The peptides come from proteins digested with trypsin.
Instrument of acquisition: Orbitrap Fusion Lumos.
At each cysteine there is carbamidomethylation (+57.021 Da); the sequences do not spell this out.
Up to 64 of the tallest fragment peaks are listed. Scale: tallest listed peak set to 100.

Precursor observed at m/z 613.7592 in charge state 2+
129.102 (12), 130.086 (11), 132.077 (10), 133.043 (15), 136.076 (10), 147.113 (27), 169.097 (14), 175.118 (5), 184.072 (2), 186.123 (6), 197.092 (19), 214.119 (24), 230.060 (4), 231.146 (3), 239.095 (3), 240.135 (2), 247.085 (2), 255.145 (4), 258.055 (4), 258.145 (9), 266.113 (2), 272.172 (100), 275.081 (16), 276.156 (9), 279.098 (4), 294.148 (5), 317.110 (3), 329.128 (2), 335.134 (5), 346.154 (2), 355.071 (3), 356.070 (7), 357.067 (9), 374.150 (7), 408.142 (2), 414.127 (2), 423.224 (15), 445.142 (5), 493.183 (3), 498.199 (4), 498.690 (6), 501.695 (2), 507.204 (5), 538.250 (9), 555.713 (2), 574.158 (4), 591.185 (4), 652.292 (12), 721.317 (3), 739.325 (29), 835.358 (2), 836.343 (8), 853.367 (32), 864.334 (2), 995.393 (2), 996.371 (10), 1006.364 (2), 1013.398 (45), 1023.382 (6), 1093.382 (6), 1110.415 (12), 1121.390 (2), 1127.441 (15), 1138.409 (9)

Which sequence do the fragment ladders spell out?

Converting the precursor at m/z 613.7592 (2+) to neutral mass gives 1225.504 Da.

y ladder as read from the C-terminus, with water plus a proton (19.018) as the base:
y1 147.113: +128.095 = K
y2 276.156: +129.043 = E
y3 423.224: +147.068 = F
y4 538.250: +115.026 = D
y5 652.292: +114.042 = N
y6 739.325: +87.033 = S
y7 853.367: +114.042 = N
y8 1013.398: +160.031 = C(+57.02)
y9 1127.441: +114.043 = N
Whole peptide (MH+) minus the last y ion: 99.07 = V

In the b series, reading runs from the N-terminus and begins at a proton (1.007):
b2 214.119: +213.112 = a gap that may be G + R, or N + V (this step gives no order)
b3 374.150: +160.031 = C(+57.02)

matched_peptide = VNCNSNDFEK; calculated_mass = 1225.503 Da.

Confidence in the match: confident
Peaks accounted for: 147.113 -> y1 +K, 276.156 -> y2 +E, 423.224 -> y3 +F, 538.250 -> y4 +D, 652.292 -> y5 +N, 739.325 -> y6 +S, 853.367 -> y7 +N, 1013.398 -> y8 +C, 507.204 -> y8^2, 1127.441 -> y9 +N, 214.119 -> b2 +VN, 374.150 -> b3 +C, 129.102 -> y1-H2O, 130.086 -> y1-NH3, 258.145 -> y2-H2O, 721.317 -> y6-H2O, 835.358 -> y7-H2O, 836.343 -> y7-NH3, 995.393 -> y8-H2O, 996.371 -> y8-NH3, 498.199 -> y8-H2O^2, 498.690 -> y8-NH3^2, 1110.415 -> y9-NH3, 555.713 -> y9-NH3^2, 197.092 -> b2-NH3, 186.123 -> a2, 346.154 -> a3, 247.085 -> int. NC-CO, 275.081 -> int. NC, 317.110 -> int. SND, 133.043 -> imm. C(cam)